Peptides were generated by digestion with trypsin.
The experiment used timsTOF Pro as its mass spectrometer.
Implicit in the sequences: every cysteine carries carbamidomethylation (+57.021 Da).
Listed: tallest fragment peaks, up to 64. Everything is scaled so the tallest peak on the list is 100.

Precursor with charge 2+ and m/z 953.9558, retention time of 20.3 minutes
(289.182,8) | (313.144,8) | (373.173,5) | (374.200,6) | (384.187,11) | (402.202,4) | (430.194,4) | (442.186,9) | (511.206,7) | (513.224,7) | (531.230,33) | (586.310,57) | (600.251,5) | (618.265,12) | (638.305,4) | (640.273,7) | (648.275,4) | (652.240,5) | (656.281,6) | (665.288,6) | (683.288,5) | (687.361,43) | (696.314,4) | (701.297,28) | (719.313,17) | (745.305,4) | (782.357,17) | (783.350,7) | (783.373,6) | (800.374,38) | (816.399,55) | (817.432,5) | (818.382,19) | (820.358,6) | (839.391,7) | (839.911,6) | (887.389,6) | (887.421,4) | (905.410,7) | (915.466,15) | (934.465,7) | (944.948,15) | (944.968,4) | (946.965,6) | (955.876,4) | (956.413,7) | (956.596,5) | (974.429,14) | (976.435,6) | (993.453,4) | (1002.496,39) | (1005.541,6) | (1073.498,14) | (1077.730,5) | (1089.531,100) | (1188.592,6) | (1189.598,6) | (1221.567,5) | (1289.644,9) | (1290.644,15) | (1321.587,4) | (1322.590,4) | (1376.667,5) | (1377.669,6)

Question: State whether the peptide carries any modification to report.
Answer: No, none to report.

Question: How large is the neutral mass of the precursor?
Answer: 1905.897 Da; that is (m/z − 1.00728) times 2.

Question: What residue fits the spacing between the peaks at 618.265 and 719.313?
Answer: Gap 101.048: threonine (T), residue mass 101.048.

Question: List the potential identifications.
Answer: ASATAESTVSSVETPEAAAK
ID confidence: 0.99

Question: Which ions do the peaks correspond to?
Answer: y3 (289.182) | b4-H2O (313.144) | b5-H2O (384.187) | b6-H2O (513.224) | b6 (531.230) | y6 (586.310) | b7-H2O (600.251) | b7 (618.265) | y7 (687.361) | b8-H2O (701.297) | b8 (719.313) | b9-H2O (800.374) | y8 (816.399) | b9 (818.382) | y17++ (839.391) | b10-H2O (887.389) | b10 (905.410) | y9 (915.466) | p-H2O++ (944.948) | b11-H2O (974.429) | y10 (1002.496) | b12-H2O (1073.498) | y11 (1089.531) | y12 (1188.592) | y12 isotope (1189.598) | y13 (1289.644) | b14 (1321.587) | b14 isotope (1322.590) | y14 (1376.667) | y14 isotope (1377.669)

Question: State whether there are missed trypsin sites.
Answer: No.

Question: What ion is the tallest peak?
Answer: m/z 1089.531 represents y11, namely the last 11 residues (SSVETPEAAAK), charge 1+.